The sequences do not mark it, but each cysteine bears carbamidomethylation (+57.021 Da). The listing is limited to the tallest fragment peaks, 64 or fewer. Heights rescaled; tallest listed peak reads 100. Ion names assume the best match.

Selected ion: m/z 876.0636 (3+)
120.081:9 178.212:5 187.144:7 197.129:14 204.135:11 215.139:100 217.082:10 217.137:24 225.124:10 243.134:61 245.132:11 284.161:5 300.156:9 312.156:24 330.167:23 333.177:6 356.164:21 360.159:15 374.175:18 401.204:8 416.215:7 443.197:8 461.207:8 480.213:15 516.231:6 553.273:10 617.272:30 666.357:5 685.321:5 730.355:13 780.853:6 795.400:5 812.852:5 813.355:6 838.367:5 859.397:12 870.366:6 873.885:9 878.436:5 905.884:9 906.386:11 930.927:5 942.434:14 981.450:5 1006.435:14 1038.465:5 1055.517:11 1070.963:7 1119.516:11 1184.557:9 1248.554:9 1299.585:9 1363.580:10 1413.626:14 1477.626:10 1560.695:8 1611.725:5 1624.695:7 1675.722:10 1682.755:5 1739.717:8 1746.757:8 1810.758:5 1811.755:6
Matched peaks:
y(2) 204.135
y(3) 333.177
y(4) 480.213
y(5) 617.272
y(6) 730.355
y(7) 859.397
y(8) 1006.435
y(9) 1119.516
y(10) 1248.554
y(11) 1363.580
y(12) 1477.626
y(13) 1624.695
y(13)^2 812.852
y(14) 1739.717
y(14)^2 870.366
y(15) 1810.758
y(15)^2 905.884
b(2) 243.134
b(3) 374.175
y(4)-CH4SO 416.215
y(5)-CH4SO 553.273
y(6)-CH4SO 666.357
y(7)-CH4SO 795.400
y(8)-CH4SO 942.434
y(9)-CH4SO 1055.517
y(10)-CH4SO 1184.557
y(11)-CH4SO 1299.585
y(12)-CH4SO 1413.626
y(13)-CH4SO 1560.695
y(13)-CH4SO^2 780.853
y(14)-CH4SO 1675.722
y(14)-CH4SO^2 838.367
y(15)-CH4SO 1746.757
y(15)-CH4SO^2 873.885
b(2)-H2O 225.124
b(3)-H2O 356.164
b(6)-H2O 685.321
a(2) 215.139
DT internal 217.082
IM-CO internal 217.137
IM internal 245.132
LAD internal 300.156
LDT-H2O internal 312.156
LDT internal 330.167
MLD internal 360.159
DTLA internal 401.204
MLDT internal 461.207
Imm-F 120.081
y(13)^2+i 813.355
y(15)^2+i 906.386
y(15)+i 1811.755
Best match: EIMLDTLADFNDELM[+15.9949]ELHM[+15.9949]EGK
Assignment confidence: high
Not ruled out: none
Modified residues: oxidation on M15 and oxidation on M19 | Calculated mass: 2625.1648 Da | Mass error: +1.6 ppm | Share of listed intensity explained: 89% | Backbone bonds with an ion: 16 of 21 | Residues whose order the peaks leave open: E1-I2, L4-L7, G21-K22

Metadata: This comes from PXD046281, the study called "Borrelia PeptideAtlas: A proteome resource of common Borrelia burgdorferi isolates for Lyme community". Sample species: Borreliella burgdorferi. Recorded for this sample: run type: fraction series; strain: B31-5A4; extract: total proteome, high pH reversed-phase fractionation; fraction: fraction 1.